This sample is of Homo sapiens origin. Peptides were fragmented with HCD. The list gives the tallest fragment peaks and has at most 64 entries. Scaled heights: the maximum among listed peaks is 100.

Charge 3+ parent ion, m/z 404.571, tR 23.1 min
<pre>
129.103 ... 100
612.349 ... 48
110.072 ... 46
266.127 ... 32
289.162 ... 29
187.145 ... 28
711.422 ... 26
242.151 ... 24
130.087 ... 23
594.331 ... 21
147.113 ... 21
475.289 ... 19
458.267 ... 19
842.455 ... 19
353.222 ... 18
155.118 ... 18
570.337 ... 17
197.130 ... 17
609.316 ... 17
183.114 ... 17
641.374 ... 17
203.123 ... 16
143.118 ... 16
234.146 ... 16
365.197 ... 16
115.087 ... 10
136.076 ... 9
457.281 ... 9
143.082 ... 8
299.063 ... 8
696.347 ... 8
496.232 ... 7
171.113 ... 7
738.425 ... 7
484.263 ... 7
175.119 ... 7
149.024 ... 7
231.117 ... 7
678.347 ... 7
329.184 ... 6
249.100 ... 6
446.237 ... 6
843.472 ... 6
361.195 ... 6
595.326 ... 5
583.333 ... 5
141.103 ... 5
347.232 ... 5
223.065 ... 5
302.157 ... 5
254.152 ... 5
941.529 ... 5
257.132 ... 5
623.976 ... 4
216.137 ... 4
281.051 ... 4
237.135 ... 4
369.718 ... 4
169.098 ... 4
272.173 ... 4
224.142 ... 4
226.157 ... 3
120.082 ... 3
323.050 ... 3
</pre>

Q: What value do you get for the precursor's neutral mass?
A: That works out to 1210.691 Da: (m/z − 1.00728) × 3.

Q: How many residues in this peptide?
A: Its length is 11 residues.

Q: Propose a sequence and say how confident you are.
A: KAAVMVHQLSK, probability 99%

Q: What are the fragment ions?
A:
immonium H: 110.072
y1-H2O: 129.103
y1-NH3: 130.087
y1: 147.113
b2-NH3: 183.114
y2-H2O: 216.137
y2: 234.146
int. AAV: 242.151
b3-NH3: 254.152
int. AVM: 302.157
int. QLS: 329.184
y3: 347.232
b4-NH3: 353.222
int. VHQ: 365.197
y4-H2O: 457.281
y4-NH3: 458.267
y4: 475.289
b5-NH3: 484.263
int. MVHQ: 496.232
b6-NH3: 583.333
y5-NH3: 595.326
y5: 612.349
y6: 711.422
y7: 842.455
y8: 941.529